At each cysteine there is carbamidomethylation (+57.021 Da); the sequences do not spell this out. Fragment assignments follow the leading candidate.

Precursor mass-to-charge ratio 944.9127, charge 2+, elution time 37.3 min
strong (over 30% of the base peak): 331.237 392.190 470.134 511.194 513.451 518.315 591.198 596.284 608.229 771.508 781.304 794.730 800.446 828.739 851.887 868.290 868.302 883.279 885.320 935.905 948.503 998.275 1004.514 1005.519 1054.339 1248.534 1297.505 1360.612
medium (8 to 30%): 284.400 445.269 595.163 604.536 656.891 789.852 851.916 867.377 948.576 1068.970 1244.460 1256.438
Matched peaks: 935.91 [prec-H2O(2+)]; 868.29 [b8-NH3]; 851.89 [y15(2+)]; 511.19 [b6-H2O]; 331.24 [y3]; 800.45 [y7-H2O]; 1005.52 [y9+i]; 1004.51 [y9]; 885.32 [b8]
Candidate peptides: {"EGGGNNLY[+79.9663]GEEMVQALK": "good, 90%"}
Modifications: phosphorylation on Y8 | Chemical formula: C76H122N21O31PS | Calculated monoisotopic mass: 1887.8074 Da | Mass error: +1.8 ppm | Explained intensity: 29% | Backbone bonds with an ion: 3 of 16 | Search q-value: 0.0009 | Species: Homo sapiens | Precursor neutral mass: 1887.811 Da

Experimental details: In terms of species, the sample is from Homo sapiens. Peptides were generated by digestion with trypsin.